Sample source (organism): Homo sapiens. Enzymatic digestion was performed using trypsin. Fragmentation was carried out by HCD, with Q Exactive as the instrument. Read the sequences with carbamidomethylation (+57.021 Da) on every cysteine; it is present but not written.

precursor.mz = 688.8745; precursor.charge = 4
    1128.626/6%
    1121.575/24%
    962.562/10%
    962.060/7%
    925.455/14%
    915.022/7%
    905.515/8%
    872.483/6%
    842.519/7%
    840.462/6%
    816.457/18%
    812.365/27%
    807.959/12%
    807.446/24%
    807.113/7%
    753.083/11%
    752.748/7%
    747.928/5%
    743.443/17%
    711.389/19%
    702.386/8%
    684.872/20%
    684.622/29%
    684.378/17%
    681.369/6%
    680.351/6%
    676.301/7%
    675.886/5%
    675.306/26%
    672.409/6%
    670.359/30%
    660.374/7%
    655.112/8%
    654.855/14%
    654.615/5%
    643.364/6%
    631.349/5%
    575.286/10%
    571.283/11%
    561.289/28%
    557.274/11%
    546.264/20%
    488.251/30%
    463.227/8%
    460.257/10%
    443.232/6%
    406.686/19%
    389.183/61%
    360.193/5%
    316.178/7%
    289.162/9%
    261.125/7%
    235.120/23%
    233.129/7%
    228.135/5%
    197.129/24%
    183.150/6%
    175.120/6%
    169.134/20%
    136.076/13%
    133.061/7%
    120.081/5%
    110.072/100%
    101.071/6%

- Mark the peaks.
  175.12: y1 +R; 289.16: y2 +N; 546.26: y5 +GAE; 675.31: y6 +E; 812.37: y7 +H; 406.69: y7++; 925.46: y8 +L; 463.23: y8++; 1121.58: y10 +PV; 561.29: y10++; 1128.63: y20++; 752.75: y20+++; 872.48: y23+++ +PVY; 235.12: b2 +HP; 711.39: b12++; 816.46: b14++ +PI; 316.18: b3-H2O; 702.39: b12-H2O++; 807.45: b14-H2O++; 905.52: b16-H2O++; 962.06: b17-H2O++; 684.38: parent-H2O++++; 684.62: parent-NH3++++; 169.13: PV-CO internal; 197.13: PV internal; 233.13: YP-CO internal; 261.13: YP internal; 360.19: PVY internal; 389.18: YPQ internal; 488.25: VYPQ internal; 101.07: Q immonium; 110.07: H immonium; 136.08: Y immonium; 684.87: parent-NH3++++ iso1; 753.08: y20+++ iso1; 962.56: b17-H2O++ iso1

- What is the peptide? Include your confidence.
  HPVYPQLRPGYIPIPVLHEGAENR
Conf.: firm

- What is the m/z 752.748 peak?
  m/z 752.748 is labelled y20+++, which refers to the last 20 residues (PQLRPGYIPIPVLHEGAENR), charge 3+.

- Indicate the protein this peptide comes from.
  BAG family molecular chaperone regulator 3 (BAG3, O95817), residues 83 to 106.

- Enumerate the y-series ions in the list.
  y1, y2, y5, y6, y7, y8, y10, y20 and y23.